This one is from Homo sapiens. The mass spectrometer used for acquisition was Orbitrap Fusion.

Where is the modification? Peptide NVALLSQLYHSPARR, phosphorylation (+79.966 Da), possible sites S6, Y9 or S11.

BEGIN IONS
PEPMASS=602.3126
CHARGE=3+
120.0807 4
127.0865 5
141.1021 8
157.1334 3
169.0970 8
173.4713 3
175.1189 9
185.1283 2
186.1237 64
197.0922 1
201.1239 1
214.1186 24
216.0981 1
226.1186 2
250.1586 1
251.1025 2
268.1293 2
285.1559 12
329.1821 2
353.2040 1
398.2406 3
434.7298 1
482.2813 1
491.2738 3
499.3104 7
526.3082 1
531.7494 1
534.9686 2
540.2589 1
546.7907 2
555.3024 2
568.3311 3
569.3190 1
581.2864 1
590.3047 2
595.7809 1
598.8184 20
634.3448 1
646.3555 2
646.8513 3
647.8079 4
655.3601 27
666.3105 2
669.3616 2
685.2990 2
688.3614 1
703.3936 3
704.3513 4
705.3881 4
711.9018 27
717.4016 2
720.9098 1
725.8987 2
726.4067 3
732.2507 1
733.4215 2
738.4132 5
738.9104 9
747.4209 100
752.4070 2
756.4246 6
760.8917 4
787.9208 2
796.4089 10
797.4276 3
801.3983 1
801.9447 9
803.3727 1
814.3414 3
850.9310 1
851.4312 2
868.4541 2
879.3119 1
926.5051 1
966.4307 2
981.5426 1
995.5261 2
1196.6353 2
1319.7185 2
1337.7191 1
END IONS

The modification is on S11: NVALLSQLYHS[+79.9663]PARR. A fit to y5+ at 666.3105 and y6+ at 803.3727 is obtained with S11 and not with Y9. y5+ at 666.3105, y6+ at 803.3727 and y7+ at 966.4307 will fit S11 but will not fit S6.

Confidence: secure
Peak assignments: 175.1189 y1+, 499.3104 y4+, 250.1586 y4++, 666.3105 y5+, 803.3727 y6+, 966.4307 y7+, 540.2589 y8++, 647.8079 y10++, 704.3513 y11++, 760.8917 y12++, 796.4089 y13++, 214.1186 b2+, 285.1559 b3+, 398.2406 b4+, 482.2813 y4-NH3+, 568.3311 y5-H3PO4+, 705.3881 y6-H3PO4+, 868.4541 y7-H3PO4+, 434.7298 y7-H3PO4++, 981.5426 y8-H3PO4+, 491.2738 y8-H3PO4++, 531.7494 y8-NH3++, 555.3024 y9-H3PO4++, 595.7809 y9-NH3++, 1196.6353 y10-H3PO4+, 598.8184 y10-H3PO4++, 655.3601 y11-H3PO4++, 711.9018 y12-H3PO4++, 747.4209 y13-H3PO4++, 197.0922 b2-NH3+, 268.1293 b3-NH3+, 186.1237 a2+, 141.1021 internal-PA-CO, 157.1334 internal-AL-CO, 169.0970 internal-PA, 185.1283 internal-AL, 201.1239 internal-LS, 216.0981 internal-SQ, 329.1821 internal-LSQ